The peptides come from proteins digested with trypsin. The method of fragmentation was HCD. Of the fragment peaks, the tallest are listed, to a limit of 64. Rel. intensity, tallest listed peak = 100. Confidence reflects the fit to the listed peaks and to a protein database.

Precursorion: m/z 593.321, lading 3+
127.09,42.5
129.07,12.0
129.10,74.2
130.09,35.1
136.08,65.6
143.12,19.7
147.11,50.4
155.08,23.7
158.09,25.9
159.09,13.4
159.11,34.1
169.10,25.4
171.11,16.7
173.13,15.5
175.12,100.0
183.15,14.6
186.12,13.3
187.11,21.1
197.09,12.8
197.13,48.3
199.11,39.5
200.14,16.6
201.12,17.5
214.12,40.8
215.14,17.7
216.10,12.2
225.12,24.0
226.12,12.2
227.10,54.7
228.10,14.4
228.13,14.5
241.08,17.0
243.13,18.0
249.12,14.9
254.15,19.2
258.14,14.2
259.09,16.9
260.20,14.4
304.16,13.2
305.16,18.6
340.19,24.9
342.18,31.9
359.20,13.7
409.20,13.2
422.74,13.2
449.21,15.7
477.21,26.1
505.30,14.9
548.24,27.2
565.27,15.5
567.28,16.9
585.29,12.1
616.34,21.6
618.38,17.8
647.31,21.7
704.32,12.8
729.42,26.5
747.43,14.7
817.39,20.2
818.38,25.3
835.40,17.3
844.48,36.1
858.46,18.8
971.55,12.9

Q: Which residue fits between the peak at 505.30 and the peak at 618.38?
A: Observed difference: 113.08. Matching residue: leucine or isoleucine (L/I). Residue mass: 113.08.

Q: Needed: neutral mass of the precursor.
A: Evaluating 3 × (m/z − 1.00728) gives 1776.941 Da.

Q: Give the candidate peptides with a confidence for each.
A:
1. QLDHAVGNVPELSSAIK [99%]

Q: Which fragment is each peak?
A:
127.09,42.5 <none>
129.07,12.0 <none>
129.10,74.2 <y1-H2O>
130.09,35.1 <y1-NH3>
136.08,65.6 <none>
143.12,19.7 <none>
147.11,50.4 <y1>
155.08,23.7 <none>
158.09,25.9 <none>
159.09,13.4 <none>
159.11,34.1 <none>
169.10,25.4 <none>
171.11,16.7 <none>
173.13,15.5 <none>
175.12,100.0 <none>
183.15,14.6 <none>
186.12,13.3 <none>
187.11,21.1 <none>
197.09,12.8 <none>
197.13,48.3 <none>
199.11,39.5 <none>
200.14,16.6 <none>
201.12,17.5 <y4-NH3++>
214.12,40.8 <none>
215.14,17.7 <none>
216.10,12.2 <none>
225.12,24.0 <b2-NH3>
226.12,12.2 <none>
227.10,54.7 <none>
228.10,14.4 <none>
228.13,14.5 <int(AVG)>
241.08,17.0 <none>
243.13,18.0 <none>
249.12,14.9 <none>
254.15,19.2 <none>
258.14,14.2 <none>
259.09,16.9 <none>
260.20,14.4 <y2>
304.16,13.2 <none>
305.16,18.6 <none>
340.19,24.9 <int(PEL)>
342.18,31.9 <int(AVGN)>
359.20,13.7 <none>
409.20,13.2 <b8-H2O++>
422.74,13.2 <y8++>
449.21,15.7 <none>
477.21,26.1 <b4-NH3>
505.30,14.9 <y5>
548.24,27.2 <b5-NH3>
565.27,15.5 <b5>
567.28,16.9 <none>
585.29,12.1 <int(PELSSA)>
616.34,21.6 <none>
618.38,17.8 <y6>
647.31,21.7 <b6-NH3>
704.32,12.8 <none>
729.42,26.5 <y7-H2O>
747.43,14.7 <y7>
817.39,20.2 <b8-H2O>
818.38,25.3 <b8-NH3>
835.40,17.3 <b8>
844.48,36.1 <y8>
858.46,18.8 <none>
971.55,12.9 <none>

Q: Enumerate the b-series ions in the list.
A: b5 and b8.

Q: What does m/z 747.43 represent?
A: At m/z 747.43 the ion is y7, which denotes the last 7 residues (ELSSAIK), charge 1+.

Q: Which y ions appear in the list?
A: y1, y2, y5, y6, y7 and y8.